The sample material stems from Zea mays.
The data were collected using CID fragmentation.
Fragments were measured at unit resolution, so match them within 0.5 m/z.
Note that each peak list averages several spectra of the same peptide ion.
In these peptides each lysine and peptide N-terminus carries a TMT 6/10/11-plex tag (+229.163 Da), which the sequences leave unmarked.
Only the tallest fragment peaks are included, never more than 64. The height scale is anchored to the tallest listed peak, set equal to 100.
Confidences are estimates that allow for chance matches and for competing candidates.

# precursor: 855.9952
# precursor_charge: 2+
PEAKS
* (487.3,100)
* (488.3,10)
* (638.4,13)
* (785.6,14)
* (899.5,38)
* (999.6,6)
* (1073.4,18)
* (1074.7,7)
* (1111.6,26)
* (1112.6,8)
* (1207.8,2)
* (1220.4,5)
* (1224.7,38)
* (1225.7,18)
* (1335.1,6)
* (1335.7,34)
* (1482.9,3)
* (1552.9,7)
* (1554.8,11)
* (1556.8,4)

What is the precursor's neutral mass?
Mass (neutral) 1709.976 Da, computed as (m/z − 1.00728) × 2.

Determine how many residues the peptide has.
11 residues in total.

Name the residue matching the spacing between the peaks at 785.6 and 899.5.
The observed gap, 113.9, agrees with the residue mass of asparagine (N), 114.0.

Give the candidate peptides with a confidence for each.
  AADILVNFFDK - almost certain, 99%

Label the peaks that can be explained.
487.3 (b3), 488.3 (b3 13C), 638.4 (y3), 785.6 (y4), 899.5 (y5), 1073.4 (b8), 1111.6 (y7), 1112.6 (y7 13C), 1207.8 (y8-17), 1224.7 (y8), 1225.7 (y8 13C), 1335.7 (b10)

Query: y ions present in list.
y3, y4, y5, y7 and y8.

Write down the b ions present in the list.
b3, b8 and b10.